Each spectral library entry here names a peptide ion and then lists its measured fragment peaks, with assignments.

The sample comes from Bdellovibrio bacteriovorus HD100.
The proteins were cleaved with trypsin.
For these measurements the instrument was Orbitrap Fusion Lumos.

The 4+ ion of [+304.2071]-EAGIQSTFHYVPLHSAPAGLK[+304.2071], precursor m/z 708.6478
789.514=100 (y5+);
769.401=86 (b11++);
110.071=79 (immonium H);
451.320=72 (y1+);
638.335=71 (b9++);
874.470=65 (b13++);
719.865=61 (b10++);
621.424=49 (y3+);
226.816=38;
692.463=37 (y4+);
395.260=37 (y5++);
562.315=35 (b3+);
675.395=30 (b4+);
652.008=26;
658.345=25;
564.404=21 (y2+);
1138.603=19 (b8+);
1255.748=14;
629.328=13 (b9-H2O++);
226.832=11;
1256.734=10;
991.543=10 (b7+);
977.514=9 (b15-H2O++);
860.980=9;
947.588=9 (y7+);
576.368=9;
305.215=8 (whole tag);
488.263=8;
973.528=8 (b7-H2O+);
803.462=8 (b5+);
1261.767=8;
817.928=8 (b12++);
436.743=8;
860.555=8 (y6+);
1537.800=8 (b11+);
226.118=7 (int(PAG));
207.088=7 (int(HS-H2O));
505.294=7 (b2+);
402.233=7;
560.800=7;
1120.599=7 (b8-H2O+);
487.268=6;
434.257=6 (b1+);
891.148=6;
860.469=6;
558.354=6;
929.505=6;
388.289=6;
225.098=6 (int(HS));
339.203=6 (int(PAGL));
323.224=5;
1260.757=5;
1275.666=5 (b9+);
311.207=5;
338.206=5;
400.200=5 (int(HYV));
543.326=5;
489.336=5;
522.361=5;
1013.034=5 (b16-H2O++);
348.203=5 (int(PLH));
1411.738=5;
538.352=5;
1294.792=5 (y10+)
Confidence: 99%